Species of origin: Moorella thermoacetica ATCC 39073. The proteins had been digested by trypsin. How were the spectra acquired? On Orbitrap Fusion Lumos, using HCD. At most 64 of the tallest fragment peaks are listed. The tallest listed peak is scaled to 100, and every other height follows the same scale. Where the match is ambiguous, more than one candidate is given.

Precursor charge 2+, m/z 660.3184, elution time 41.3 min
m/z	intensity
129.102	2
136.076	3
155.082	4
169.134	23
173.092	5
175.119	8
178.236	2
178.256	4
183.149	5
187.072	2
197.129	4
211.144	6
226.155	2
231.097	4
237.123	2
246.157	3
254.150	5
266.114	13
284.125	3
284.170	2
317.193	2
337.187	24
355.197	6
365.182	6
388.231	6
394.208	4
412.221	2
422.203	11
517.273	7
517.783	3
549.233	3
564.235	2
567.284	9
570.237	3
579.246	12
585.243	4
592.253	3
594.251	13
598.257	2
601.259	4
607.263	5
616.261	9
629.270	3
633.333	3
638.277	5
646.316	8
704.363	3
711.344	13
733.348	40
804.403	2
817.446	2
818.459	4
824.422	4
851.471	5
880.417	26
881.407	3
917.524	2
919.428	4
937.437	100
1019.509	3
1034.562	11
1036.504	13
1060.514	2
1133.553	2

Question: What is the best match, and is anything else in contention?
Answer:
1) EGPVGFSEEAAAR (99%)

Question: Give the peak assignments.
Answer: 175.12 (y1), 246.16 (y2), 317.19 (y3), 388.23 (y4), 517.27 (y5), 646.32 (y6), 733.35 (y7), 880.42 (y8), 937.44 (y9), 1036.50 (y10), 1133.55 (y11), 567.28 (y11++), 187.07 (b2), 284.13 (b3), 919.43 (y9-H2O), 266.11 (b3-H2O), 365.18 (b4-H2O), 422.20 (b5-H2O), 155.08 (internal GP), 169.13 (internal PV-CO), 197.13 (internal PV), 254.15 (internal GPV)

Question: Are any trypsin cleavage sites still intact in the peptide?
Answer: No.